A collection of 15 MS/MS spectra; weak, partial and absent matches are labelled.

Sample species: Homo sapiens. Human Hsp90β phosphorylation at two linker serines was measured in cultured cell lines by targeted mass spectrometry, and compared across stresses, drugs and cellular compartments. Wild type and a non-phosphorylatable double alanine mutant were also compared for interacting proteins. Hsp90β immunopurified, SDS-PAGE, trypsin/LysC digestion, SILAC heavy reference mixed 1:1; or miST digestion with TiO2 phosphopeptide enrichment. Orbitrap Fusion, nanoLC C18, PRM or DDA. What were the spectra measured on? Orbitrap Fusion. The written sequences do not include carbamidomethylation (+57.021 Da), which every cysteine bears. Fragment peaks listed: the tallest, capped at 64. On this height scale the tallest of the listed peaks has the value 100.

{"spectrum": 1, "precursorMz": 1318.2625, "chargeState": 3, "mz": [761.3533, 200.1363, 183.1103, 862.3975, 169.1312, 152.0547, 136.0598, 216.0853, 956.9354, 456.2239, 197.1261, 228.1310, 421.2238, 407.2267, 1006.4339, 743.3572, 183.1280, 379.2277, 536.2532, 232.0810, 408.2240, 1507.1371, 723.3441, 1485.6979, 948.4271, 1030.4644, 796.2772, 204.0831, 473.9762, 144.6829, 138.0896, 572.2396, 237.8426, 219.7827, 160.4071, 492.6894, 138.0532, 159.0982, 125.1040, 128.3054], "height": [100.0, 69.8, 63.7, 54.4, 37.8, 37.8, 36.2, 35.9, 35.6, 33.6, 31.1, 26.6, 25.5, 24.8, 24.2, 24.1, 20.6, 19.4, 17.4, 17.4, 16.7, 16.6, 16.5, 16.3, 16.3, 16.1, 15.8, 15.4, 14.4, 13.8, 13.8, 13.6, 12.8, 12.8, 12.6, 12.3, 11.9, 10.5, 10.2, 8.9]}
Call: unidentified
Neutral mass: 3951.766 Da

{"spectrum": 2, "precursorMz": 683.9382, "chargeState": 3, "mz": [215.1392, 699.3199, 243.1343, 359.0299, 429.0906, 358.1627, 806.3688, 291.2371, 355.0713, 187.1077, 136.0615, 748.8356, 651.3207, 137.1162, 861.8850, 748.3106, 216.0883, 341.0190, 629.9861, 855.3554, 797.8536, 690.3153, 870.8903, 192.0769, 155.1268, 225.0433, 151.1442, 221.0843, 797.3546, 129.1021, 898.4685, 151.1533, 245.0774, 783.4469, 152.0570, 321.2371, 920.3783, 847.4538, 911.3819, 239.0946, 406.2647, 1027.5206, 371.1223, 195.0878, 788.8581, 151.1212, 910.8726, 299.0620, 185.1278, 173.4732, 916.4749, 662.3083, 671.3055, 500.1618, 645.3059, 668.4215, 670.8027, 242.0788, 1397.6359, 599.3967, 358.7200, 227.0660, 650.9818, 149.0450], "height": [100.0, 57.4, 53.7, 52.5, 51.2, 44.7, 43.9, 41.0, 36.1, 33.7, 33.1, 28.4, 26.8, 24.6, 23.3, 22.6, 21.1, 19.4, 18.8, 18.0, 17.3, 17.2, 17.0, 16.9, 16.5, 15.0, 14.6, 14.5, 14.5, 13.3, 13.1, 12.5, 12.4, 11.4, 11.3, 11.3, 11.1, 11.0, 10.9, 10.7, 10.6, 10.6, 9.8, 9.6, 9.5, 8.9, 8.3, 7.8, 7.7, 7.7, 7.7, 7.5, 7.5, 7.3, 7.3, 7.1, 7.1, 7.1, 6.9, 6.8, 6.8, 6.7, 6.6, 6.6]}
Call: IEDVGS[Phospho]DEEDDS[Phospho]GK[Label:13C(6)15N(2)]DK[Label:13C(6)15N(2)]K[Label:13C(6)15N(2)] - secure
Mods: phosphorylation on S6, phosphorylation on S12, a heavy SILAC label on K14, a heavy SILAC label on K16 and a heavy SILAC label on K17; Share of listed intensity explained: 31%; Neutral mass: 2048.793 Da
Explained peaks:
mz,ion
155.1268,y1+
291.2371,y2+
406.2647,y3+
599.3967,y5+
243.1343,b2+
358.1627,b3+
137.1162,y1-H2O+
668.4215,y6-H3PO4+
783.4469,y7-H3PO4+
898.4685,y8-H3PO4+
1027.5206,y9-H3PO4+
748.3106,y13-H3PO4++
855.3554,y15-H3PO4++
215.1392,a2+

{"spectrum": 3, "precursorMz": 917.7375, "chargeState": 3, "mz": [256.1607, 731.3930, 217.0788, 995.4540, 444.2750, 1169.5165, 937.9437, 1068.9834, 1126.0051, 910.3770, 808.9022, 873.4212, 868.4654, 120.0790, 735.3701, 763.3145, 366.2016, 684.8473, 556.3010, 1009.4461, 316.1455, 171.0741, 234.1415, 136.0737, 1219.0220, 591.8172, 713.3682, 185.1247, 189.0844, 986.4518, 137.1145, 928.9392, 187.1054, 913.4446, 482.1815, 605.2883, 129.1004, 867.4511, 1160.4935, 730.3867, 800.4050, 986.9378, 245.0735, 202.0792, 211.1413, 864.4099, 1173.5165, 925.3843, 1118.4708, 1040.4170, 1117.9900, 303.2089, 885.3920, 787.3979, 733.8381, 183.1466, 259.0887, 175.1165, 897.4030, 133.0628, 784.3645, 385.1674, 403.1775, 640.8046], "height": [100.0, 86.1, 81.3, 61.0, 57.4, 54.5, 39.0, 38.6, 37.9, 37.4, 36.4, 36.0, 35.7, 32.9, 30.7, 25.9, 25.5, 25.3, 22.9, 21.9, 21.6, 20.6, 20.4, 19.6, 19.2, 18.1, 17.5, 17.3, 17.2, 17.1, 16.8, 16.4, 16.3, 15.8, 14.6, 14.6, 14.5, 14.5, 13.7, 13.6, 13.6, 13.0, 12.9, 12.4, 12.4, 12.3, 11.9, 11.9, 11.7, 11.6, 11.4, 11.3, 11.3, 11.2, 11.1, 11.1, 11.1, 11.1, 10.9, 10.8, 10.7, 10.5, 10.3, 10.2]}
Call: TDVSNFDEEFTGEAPTLS[Phospho]PPR[Label:13C(6)15N(4)]DAR[Label:13C(6)15N(4)] - probable
Mods: phosphorylation on S18, a heavy SILAC label on R21 and a heavy SILAC label on R24; Share of listed intensity explained: 63%; Taxon: Homo sapiens; Neutral mass: 2750.191 Da
Explained peaks:
mz,ion
185.1247,y1+
256.1607,y2+
731.3930,y6+
366.2016,y6++
605.2883,y10++
640.8046,y11++
733.8381,y13++
784.3645,y14++
986.9378,y17++
1117.9900,y19++
217.0788,b2+
316.1455,b3+
403.1775,b4+
800.4050,y7-H3PO4+
556.3010,y10-H3PO4++
591.8172,y11-H3PO4++
684.8473,y13-H3PO4++
735.3701,y14-H3PO4++
808.9022,y15-H3PO4++
873.4212,y16-H3PO4++
937.9437,y17-H3PO4++
995.4540,y18-H3PO4++
1068.9834,y19-H3PO4++
1126.0051,y20-H3PO4++
1169.5165,y21-H3PO4++
385.1674,b4-H2O+
189.0844,a2+
187.1054,int. VS
202.0792,int. SN
245.0735,int. DE
259.0887,int. EE
120.0790,imm. F

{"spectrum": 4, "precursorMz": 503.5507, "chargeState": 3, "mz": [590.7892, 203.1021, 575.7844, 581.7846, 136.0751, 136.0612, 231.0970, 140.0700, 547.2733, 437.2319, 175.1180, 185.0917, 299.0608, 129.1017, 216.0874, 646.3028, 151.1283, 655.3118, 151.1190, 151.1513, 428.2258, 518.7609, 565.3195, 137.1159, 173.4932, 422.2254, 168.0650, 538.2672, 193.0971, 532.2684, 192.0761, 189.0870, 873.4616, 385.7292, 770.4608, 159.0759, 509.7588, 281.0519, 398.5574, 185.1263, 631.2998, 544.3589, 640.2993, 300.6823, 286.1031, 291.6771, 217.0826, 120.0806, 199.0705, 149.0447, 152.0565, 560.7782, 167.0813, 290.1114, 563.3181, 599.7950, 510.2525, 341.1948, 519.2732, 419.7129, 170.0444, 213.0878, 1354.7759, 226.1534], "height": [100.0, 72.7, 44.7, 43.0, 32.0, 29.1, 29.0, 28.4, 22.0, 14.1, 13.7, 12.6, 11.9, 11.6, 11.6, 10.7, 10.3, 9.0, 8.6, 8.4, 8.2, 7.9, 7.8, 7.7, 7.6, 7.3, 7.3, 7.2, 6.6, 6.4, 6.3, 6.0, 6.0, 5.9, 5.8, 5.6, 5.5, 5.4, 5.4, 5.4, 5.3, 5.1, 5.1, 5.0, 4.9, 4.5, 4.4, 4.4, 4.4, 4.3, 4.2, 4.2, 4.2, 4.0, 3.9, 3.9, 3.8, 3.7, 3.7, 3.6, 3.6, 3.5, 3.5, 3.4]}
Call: TESGYGSES[Phospho]SLRR - uncertain / TESGYGSESS[Phospho]LRR - uncertain / TESGYGS[Phospho]ESSLRR - outside chance
The site of the modification is ambiguous.
Taxon: Homo sapiens; Neutral mass: 1507.630 Da
Explained peaks (best match):
mz,ion
175.1180,y1+
231.0970,b2+
300.6823,y5-H3PO4++
873.4616,y8-H3PO4+
437.2319,y8-H3PO4++
518.7609,y9-H3PO4++
547.2733,y10-H3PO4++
590.7892,y11-H3PO4++
655.3118,y12-H3PO4++
213.0878,b2-H2O+
203.1021,a2+
189.0870,int. ES-CO
199.0705,int. ES-H2O
217.0826,int. ES
136.0751,imm. Y

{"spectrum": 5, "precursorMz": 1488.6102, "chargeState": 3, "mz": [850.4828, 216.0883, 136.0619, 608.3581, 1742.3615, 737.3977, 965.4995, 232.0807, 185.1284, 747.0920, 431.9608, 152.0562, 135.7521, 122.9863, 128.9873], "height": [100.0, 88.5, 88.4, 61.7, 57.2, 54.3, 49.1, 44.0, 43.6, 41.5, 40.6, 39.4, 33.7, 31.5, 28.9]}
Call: no peptide assigned
Neutral mass: 4462.809 Da

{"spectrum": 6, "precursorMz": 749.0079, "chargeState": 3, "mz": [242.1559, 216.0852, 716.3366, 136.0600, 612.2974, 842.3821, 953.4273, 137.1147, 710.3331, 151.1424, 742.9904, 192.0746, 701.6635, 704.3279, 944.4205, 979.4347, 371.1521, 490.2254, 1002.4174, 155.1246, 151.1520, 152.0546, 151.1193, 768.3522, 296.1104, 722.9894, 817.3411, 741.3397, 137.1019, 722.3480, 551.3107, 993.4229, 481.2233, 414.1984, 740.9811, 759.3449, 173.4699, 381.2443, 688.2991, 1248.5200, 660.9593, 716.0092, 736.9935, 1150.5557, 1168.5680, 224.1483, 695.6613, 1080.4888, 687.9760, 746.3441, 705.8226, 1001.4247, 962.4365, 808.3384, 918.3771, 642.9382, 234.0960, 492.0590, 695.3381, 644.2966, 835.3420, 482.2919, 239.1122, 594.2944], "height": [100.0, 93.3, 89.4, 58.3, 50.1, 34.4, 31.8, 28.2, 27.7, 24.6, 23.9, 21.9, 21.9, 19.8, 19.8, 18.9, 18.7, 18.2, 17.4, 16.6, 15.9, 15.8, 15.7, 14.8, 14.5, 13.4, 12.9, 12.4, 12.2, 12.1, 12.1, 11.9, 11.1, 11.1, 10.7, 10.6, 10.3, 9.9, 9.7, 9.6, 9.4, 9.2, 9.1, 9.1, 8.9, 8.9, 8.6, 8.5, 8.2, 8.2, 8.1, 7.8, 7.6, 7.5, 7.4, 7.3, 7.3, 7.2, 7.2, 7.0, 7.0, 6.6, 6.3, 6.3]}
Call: LTR[Label:13C(6)15N(4)]TS[Phospho]GETTQTHTEPTGDSK[Label:13C(6)15N(2)] - probable / LTR[Label:13C(6)15N(4)]T[Phospho]SGETTQTHTEPTGDSK[Label:13C(6)15N(2)] - outside chance
The site of the modification is ambiguous.
Mods: a heavy SILAC label on R3, phosphorylation on S5 and a heavy SILAC label on K20; Share of listed intensity explained: 55%; Taxon: Homo sapiens; Neutral mass: 2244.002 Da
Explained peaks (best match):
mz,ion
155.1246,y1+
242.1559,y2+
414.1984,y4+
612.2974,y6+
741.3397,y7+
842.3821,y8+
979.4347,y9+
490.2254,y9++
1080.4888,y10+
705.8226,y13++
381.2443,b3+
482.2919,b4+
835.3420,b7+
817.3411,b14++
1002.4174,b18++
137.1147,y1-H2O+
224.1483,y2-H2O+
594.2944,y6-H2O+
481.2233,y9-H2O++
551.3107,b5-H3PO4+
688.2991,b6-H2O+
918.3771,b8-H2O+
1168.5680,b11-H3PO4+
1248.5200,b11-H2O+
768.3522,b14-H3PO4++
808.3384,b14-H2O++
953.4273,b18-H3PO4++
993.4229,b18-H2O++
716.3366,prec-H3PO4+++
742.9904,prec-H2O+++
239.1122,int. TH
371.1521,int. PTGD

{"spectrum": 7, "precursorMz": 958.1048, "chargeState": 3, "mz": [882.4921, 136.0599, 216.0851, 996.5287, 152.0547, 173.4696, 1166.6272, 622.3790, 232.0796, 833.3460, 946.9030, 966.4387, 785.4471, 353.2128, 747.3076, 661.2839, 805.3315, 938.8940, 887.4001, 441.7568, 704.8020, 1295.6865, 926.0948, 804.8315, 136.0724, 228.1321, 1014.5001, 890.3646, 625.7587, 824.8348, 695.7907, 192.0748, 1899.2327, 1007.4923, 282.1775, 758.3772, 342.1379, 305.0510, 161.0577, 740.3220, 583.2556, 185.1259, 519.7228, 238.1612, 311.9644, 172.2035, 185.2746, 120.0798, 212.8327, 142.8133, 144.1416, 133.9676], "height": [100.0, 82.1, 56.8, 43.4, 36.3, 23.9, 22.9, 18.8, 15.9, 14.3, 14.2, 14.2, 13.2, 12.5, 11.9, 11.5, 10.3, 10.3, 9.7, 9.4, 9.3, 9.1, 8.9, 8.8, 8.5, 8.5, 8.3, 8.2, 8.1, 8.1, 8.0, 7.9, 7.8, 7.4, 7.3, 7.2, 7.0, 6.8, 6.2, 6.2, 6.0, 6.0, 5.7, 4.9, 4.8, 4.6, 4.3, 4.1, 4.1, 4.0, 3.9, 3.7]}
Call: TGS[Phospho]GGPGNHPHGPDASAEGLNPYGLVAPR[Label:13C(6)15N(4)] - favoured / T[Phospho]GSGGPGNHPHGPDASAEGLNPYGLVAPR[Label:13C(6)15N(4)] - outside chance
The site of the modification is ambiguous.
Taxon: Homo sapiens; Neutral mass: 2871.293 Da
Explained peaks (best match):
mz,ion
185.1259,y1+
282.1775,y2+
353.2128,y3+
622.3790,y6+
785.4471,y7+
882.4921,y8+
441.7568,y8++
996.5287,y9+
1166.6272,y11+
1295.6865,y12+
1014.5001,y20++
938.8940,b20++
342.1379,b5-H3PO4+
747.3076,b9-H3PO4+
519.7228,b12-H3PO4++
625.7587,b14-H3PO4++
661.2839,b15-H3PO4++
704.8020,b16-H3PO4++
740.3220,b17-H3PO4++
804.8315,b18-H3PO4++
833.3460,b19-H3PO4++
946.9030,b21-H3PO4++
228.1321,int. LN
136.0724,imm. Y
805.3315,b18-H3PO4++ 13C

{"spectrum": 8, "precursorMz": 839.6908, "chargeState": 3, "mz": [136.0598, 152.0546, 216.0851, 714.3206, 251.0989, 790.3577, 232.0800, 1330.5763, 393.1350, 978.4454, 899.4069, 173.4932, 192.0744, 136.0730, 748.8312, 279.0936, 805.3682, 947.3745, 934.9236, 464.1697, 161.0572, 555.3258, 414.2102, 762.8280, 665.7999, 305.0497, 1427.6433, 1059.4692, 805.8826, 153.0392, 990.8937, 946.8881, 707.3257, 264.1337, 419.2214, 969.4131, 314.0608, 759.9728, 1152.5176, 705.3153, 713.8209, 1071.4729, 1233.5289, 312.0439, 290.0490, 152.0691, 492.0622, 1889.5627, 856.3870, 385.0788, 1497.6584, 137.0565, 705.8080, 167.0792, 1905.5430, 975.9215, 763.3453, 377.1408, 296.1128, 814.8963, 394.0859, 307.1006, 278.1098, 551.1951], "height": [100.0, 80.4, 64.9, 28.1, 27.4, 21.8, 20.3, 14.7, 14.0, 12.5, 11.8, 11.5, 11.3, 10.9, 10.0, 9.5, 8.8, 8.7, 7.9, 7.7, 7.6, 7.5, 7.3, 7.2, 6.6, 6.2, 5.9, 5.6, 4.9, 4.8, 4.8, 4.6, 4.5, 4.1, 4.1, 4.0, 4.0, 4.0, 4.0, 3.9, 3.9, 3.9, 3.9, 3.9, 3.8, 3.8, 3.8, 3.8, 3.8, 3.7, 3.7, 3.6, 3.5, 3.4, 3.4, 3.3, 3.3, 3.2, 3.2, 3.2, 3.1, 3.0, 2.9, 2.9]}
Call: DYNASASTIS[Phospho]PPSSMEEDK[Label:13C(6)15N(2)]FSR[Label:13C(6)15N(4)] - secure
Mods: phosphorylation on S10, a heavy SILAC label on K19 and a heavy SILAC label on R22; Share of listed intensity explained: 32%; Taxon: Homo sapiens; Neutral mass: 2516.051 Da
Explained peaks:
mz,ion
419.2214,y3+
555.3258,y4+
1059.4692,y8+
1233.5289,y10+
1330.5763,y11+
665.7999,y11++
1427.6433,y12+
714.3206,y12++
279.0936,b2+
393.1350,b3+
464.1697,b4+
551.1951,b5+
705.3153,y12-H2O++
705.8080,y12-NH3++
748.8312,y13-H3PO4++
805.3682,y14-H3PO4++
899.4069,y16-H3PO4++
934.9236,y17-H3PO4++
978.4454,y18-H3PO4++
1152.5176,y21-H3PO4++
251.0989,a2+
136.0730,imm. Y
805.8826,y14-H3PO4++ 13C

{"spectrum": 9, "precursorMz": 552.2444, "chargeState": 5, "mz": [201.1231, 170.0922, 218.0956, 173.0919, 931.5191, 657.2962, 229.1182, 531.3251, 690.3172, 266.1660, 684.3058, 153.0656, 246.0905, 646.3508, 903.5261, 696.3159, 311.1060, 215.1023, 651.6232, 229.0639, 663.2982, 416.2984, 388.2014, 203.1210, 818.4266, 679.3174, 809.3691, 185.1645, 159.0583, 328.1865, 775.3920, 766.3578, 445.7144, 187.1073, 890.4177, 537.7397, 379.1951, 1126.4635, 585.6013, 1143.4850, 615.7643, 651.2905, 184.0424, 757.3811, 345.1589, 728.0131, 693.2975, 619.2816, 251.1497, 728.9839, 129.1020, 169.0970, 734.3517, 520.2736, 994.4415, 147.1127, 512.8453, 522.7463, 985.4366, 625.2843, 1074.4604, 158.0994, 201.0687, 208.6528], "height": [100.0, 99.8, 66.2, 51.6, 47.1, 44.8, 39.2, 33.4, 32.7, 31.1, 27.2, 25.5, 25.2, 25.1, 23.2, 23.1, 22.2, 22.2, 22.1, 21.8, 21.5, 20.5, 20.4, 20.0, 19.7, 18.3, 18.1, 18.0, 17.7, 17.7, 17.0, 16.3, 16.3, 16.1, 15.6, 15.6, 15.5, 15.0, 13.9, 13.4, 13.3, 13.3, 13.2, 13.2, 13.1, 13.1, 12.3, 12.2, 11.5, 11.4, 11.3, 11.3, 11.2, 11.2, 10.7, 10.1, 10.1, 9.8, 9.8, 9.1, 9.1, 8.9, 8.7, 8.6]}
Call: NMVDLVNTHHLHSSS[Phospho]DDEDDRLK - favoured / NMVDLVNTHHLHS[Phospho]SSDDEDDRLK - outside chance / NMVDLVNTHHLHSS[Phospho]SDDEDDRLK - outside chance
The site of the modification is ambiguous.
Taxon: Homo sapiens; Neutral mass: 2756.186 Da
Explained peaks (best match):
mz,ion
147.1127,y1+
416.2984,y3+
208.6528,y3++
531.3251,y4+
266.1660,y4++
646.3508,y5+
775.3920,y6+
388.2014,y6++
890.4177,y7+
445.7144,y7++
728.9839,y18+++
246.0905,b2+
345.1589,b3+
129.1020,y1-H2O+
757.3811,y6-H2O+
379.1951,y6-H2O++
1074.4604,y9-H3PO4+
537.7397,y9-H3PO4++
693.2975,y12-H3PO4++
994.4415,y17-H3PO4++
229.0639,b2-NH3+
218.0956,a2+
328.1865,int. VDL

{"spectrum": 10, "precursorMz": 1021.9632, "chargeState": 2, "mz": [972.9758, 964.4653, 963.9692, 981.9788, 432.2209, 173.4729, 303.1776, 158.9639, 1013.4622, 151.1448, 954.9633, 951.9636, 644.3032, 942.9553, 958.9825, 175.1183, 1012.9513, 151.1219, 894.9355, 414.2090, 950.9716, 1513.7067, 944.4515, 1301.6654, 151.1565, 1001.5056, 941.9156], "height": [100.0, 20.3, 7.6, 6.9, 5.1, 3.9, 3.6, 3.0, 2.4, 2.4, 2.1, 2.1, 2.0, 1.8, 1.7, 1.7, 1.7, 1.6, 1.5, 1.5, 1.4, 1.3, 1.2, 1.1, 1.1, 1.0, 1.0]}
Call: unidentified
Neutral mass: 2041.912 Da

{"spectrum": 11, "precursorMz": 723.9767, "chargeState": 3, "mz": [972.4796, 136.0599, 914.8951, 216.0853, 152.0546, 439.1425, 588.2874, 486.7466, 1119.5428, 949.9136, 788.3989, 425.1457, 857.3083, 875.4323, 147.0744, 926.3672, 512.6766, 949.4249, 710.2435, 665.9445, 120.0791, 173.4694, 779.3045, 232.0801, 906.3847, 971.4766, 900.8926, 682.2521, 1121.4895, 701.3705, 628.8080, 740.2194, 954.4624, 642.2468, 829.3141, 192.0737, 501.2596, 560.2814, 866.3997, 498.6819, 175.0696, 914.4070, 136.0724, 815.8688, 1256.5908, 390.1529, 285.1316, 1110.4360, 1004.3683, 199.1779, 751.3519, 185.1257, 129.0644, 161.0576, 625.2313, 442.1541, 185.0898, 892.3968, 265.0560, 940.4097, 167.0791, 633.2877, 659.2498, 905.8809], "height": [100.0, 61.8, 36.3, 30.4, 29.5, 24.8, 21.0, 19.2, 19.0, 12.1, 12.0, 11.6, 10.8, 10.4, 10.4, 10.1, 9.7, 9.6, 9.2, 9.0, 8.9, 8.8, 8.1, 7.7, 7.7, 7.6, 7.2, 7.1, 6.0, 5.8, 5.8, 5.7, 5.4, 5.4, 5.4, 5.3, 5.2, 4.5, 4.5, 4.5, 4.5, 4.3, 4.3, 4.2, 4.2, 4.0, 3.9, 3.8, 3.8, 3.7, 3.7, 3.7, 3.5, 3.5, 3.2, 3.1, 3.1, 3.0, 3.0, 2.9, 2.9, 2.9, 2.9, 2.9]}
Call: SSPS[Phospho]TENMHFPSSISSQTR[Label:13C(6)15N(4)] - probable / SSPST[Phospho]ENMHFPSSISSQTR[Label:13C(6)15N(4)] - outside chance
The site of the modification is ambiguous.
Mods: phosphorylation on S4 and a heavy SILAC label on R19; Share of listed intensity explained: 46%; Taxon: Homo sapiens; Neutral mass: 2168.908 Da
Explained peaks (best match):
mz,ion
185.1257,y1+
501.2596,y4+
588.2874,y5+
701.3705,y6+
788.3989,y7+
875.4323,y8+
972.4796,y9+
486.7466,y9++
1119.5428,y10+
560.2814,y10++
1256.5908,y11+
628.8080,y11++
751.3519,y13++
815.8688,y14++
866.3997,y15++
949.9136,y16++
665.9445,y17+++
175.0696,b2+
954.4624,y9-H2O+
900.8926,y16-H3PO4++
949.4249,y17-H3PO4++
147.0744,a2+
167.0791,int. SP-H2O
185.0898,int. SP
265.0560,int. PS[Phospho]
285.1316,int. HF
740.2194,int. PS[Phospho]TENM
120.0791,imm. F

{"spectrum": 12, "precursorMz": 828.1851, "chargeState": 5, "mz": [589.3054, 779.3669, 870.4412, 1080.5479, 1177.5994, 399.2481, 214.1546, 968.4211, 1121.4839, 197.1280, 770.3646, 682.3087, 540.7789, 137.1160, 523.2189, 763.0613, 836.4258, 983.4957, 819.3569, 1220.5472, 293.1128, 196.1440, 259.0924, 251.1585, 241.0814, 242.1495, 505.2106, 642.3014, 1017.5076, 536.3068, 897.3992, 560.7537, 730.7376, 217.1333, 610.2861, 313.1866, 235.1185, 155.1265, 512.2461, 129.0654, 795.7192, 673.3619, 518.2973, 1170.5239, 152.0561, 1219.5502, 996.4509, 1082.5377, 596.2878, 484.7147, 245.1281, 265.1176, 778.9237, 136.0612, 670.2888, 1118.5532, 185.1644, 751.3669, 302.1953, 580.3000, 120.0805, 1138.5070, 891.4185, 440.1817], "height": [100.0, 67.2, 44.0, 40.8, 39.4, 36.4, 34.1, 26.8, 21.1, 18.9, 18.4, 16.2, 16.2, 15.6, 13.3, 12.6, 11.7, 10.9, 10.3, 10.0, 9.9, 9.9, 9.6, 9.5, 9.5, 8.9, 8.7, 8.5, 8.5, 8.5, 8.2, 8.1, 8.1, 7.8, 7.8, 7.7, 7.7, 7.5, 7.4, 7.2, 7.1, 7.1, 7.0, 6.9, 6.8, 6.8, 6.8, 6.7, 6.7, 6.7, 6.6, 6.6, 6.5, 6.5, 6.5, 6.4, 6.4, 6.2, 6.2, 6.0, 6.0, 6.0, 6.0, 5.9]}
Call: no confident match
Neutral mass: 4135.889 Da

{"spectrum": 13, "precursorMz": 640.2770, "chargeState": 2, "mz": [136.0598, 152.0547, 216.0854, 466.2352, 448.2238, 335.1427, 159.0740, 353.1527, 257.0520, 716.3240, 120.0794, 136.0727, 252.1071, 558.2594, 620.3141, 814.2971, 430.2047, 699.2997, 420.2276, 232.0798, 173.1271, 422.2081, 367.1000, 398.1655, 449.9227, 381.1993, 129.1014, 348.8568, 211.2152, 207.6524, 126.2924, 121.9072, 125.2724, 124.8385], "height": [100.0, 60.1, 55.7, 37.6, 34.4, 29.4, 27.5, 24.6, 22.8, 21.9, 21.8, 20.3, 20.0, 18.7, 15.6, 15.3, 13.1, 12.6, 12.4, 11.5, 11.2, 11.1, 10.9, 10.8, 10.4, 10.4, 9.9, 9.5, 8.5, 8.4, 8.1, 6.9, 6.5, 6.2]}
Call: NHTIPGFQQAS[Phospho] - secure
Mods: phosphorylation on S11; Share of listed intensity explained: 45%; Taxon: Homo sapiens; Neutral mass: 1278.539 Da
Explained peaks:
mz,ion
257.0520,y2+
814.2971,y7+
252.1071,b2+
353.1527,b3+
466.2352,b4+
620.3141,b6+
448.2238,b8++
159.0740,y2-H3PO4+
367.1000,y3-H2O+
716.3240,y7-H3PO4+
335.1427,b3-H2O+
430.2047,int. PGFQ
558.2594,int. PGFQQ
120.0794,imm. F

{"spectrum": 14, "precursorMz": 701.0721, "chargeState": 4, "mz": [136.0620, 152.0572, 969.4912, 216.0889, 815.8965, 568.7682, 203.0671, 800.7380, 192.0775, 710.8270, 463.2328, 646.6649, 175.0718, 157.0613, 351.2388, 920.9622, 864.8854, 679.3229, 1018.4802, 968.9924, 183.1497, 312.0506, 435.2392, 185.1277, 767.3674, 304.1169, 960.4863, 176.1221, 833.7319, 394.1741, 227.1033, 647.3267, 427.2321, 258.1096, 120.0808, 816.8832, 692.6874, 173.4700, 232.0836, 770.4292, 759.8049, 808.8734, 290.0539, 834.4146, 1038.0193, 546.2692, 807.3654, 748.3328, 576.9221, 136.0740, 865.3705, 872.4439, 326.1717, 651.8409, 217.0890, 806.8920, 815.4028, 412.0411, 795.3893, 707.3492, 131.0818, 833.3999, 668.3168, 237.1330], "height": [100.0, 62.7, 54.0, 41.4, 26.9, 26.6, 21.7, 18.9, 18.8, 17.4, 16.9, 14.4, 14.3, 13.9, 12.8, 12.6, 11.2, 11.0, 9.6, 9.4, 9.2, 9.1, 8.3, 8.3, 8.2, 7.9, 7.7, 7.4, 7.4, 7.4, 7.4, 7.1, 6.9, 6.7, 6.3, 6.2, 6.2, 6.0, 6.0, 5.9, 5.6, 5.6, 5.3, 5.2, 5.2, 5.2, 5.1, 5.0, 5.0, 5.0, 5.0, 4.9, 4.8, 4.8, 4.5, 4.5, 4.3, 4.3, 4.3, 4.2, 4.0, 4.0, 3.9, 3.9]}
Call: SDTPEVHPPLPISQS[Phospho]PENESNDR[Label:13C(6)15N(4)]R[Label:13C(6)15N(4)] - favoured / SDTPEVHPPLPIS[Phospho]QSPENESNDR[Label:13C(6)15N(4)]R[Label:13C(6)15N(4)] - outside chance
The site of the modification is ambiguous.
Taxon: Homo sapiens; Neutral mass: 2800.259 Da
Explained peaks (best match):
mz,ion
185.1277,y1+
351.2388,y2+
176.1221,y2++
568.7682,y9++
759.8049,y12++
864.8854,y14++
576.9221,y14+++
1018.4802,y17++
679.3229,y17+++
203.0671,b2+
304.1169,b3+
833.3999,b15++
710.8270,y12-H3PO4++
767.3674,y13-H3PO4++
807.3654,y13-H2O++
815.8965,y14-H3PO4++
872.4439,y15-H3PO4++
920.9622,y16-H3PO4++
969.4912,y17-H3PO4++
1038.0193,y18-H3PO4++
748.3328,b7-H2O+
175.0718,a2+
326.1717,int. PEV
463.2328,int. PEVH

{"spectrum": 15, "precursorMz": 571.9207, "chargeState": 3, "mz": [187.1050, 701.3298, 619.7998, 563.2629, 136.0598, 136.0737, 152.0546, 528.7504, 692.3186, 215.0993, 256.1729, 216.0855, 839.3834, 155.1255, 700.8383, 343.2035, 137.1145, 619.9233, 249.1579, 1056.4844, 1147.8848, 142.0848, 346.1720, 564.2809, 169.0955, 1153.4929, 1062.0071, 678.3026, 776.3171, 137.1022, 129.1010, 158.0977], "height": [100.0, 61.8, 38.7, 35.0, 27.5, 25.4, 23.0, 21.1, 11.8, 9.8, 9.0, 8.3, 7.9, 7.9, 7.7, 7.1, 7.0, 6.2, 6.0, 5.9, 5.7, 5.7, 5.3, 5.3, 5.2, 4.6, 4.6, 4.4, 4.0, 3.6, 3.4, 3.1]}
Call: DVYLS[Phospho]PR[Label:13C(6)15N(4)]DDGYSTK[Label:13C(6)15N(2)] - secure
Mods: phosphorylation on S5, a heavy SILAC label on R7 and a heavy SILAC label on K14; Share of listed intensity explained: 70%; Neutral mass: 1712.740 Da
Explained peaks:
mz,ion
155.1255,y1+
256.1729,y2+
343.2035,y3+
678.3026,y6+
1056.4844,y9+
528.7504,y9++
215.0993,b2+
137.1145,y1-H2O+
776.3171,y7-NH3+
563.2629,y10-H3PO4++
619.7998,y11-H3PO4++
701.3298,y12-H3PO4++
187.1050,a2+
136.0737,imm. Y